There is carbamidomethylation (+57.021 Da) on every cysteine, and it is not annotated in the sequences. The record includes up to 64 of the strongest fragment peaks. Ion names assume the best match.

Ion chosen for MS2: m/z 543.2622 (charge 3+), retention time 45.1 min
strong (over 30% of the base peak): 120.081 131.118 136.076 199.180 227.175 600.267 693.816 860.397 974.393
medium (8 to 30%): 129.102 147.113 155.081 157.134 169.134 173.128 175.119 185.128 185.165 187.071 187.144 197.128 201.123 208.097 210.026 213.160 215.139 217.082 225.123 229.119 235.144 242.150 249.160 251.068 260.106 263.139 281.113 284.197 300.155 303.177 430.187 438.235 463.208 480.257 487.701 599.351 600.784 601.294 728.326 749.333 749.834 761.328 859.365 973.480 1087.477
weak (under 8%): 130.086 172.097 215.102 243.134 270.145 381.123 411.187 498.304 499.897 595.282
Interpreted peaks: 175.119 [y1 +R], 303.177 [y2 +Q], 463.208 [y3 +C], 600.267 [y4 +H], 728.326 [y5 +Q], 859.365 [y6 +M], 430.187 [y6++], 974.393 [y7 +D], 487.701 [y7++], 1087.477 [y8 +L], 600.784 [y9++ +L], 693.816 [y11++ +GE], 242.150 [b2 +LQ], 749.333 [y12-NH3++], 225.123 [b2-NH3], 411.187 [b4-NH3], 300.155 [internal GEL], 749.834 [y12-NH3++ 13C]
Leading candidate: LQGELLDMQHCQR (99%)
Modifications: only the fixed ones
Intensity explained: 28%
Cleavages seen: 10 of 12
Protein: L-lactate dehydrogenase (PLOB_00032864, A0ABN8NYQ7)
Position in protein: 59-71

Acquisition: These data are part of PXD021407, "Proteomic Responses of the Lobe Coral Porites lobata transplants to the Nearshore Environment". Sample organism: Porites lobata. Conditions of this sample: material: coral fragment; extract: host S9 post-mitochondrial protein fraction, tryptic digest. The proteins underwent trypsin digestion. Tandem mass spectra were obtained on Q Exactive by means of HCD fragmentation.